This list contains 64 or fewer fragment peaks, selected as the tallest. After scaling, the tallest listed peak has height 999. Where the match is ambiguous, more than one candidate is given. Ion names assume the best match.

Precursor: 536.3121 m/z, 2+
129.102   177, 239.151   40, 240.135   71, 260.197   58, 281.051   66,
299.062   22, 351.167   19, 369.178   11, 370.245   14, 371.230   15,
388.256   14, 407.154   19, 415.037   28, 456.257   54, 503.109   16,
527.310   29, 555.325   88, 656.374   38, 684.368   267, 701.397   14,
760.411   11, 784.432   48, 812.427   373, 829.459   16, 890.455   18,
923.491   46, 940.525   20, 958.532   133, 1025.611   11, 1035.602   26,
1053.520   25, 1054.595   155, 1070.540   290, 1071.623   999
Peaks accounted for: y2 +KL (260.20); y3 +Q (388.26); b4 (456.26); b5 +V (555.33); b6 +E (684.37); b7 +Q (812.43); b8 +K (940.53); y3-H2O (370.25); y3-NH3 (371.23); b2-NH3 (239.15); b8-NH3 (923.49); a6 (656.37); a7 (784.43); parent-H2O²⁺ (527.31); parent (1071.62)
First choice: VRAEVEQKL
Match probability: 99%
Modified residues: none | Chemical formula: C46H82N14O15 | Error: +1.2 ppm | Matched intensity: 65% | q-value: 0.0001

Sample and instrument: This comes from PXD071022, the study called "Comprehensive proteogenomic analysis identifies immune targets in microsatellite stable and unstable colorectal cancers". Organism: Homo sapiens. Conditions of this sample: material: primary tumor tissue (colon); clinical group: colorectal adenocarcinoma; extract: HLA class I peptides (W6/32 immunoprecipitation). Enzyme field: none; sample not digested. Instrument for these spectra: Orbitrap Ascend.